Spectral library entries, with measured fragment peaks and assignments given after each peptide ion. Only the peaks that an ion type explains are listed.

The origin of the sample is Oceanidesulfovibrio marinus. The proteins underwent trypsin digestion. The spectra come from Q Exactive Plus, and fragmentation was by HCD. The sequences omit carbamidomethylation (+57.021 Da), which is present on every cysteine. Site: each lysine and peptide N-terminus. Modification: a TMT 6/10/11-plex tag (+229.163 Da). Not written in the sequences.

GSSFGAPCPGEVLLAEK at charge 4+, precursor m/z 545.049
102.055 7 [immonium E] | 120.081 38 [immonium F] | 133.043 14 [immonium C(cam)] | 230.170 32 [cleaved tag] | 244.157 9 [y2-H2O^2] | 284.123 47 [int PGE] | 345.221 4 [y4^2] | 376.275 76 [y1] | 383.191 26 [int PGEV] | 412.164 6 [int PCPG]
443.245 5 [b3-H2O] | 461.255 20 [b3] | 487.309 7 [y2-H2O] | 496.275 14 [int PGEVL] | 505.317 76 [y2] | 541.207 22 [int PCPGE] | 576.354 100 [y3] | 580.327 5 [a4] | 592.855 4 [y9^2] | 608.322 12 [b4]
640.275 26 [int PCPGEV] | 665.345 89 [b5] | 689.437 40 [y4] | 708.388 27 [a6] | 736.382 84 [b6] | 802.524 9 [y5] | 993.464 26 [b8] | 1184.709 7 [y9]
Assignment confidence: 99%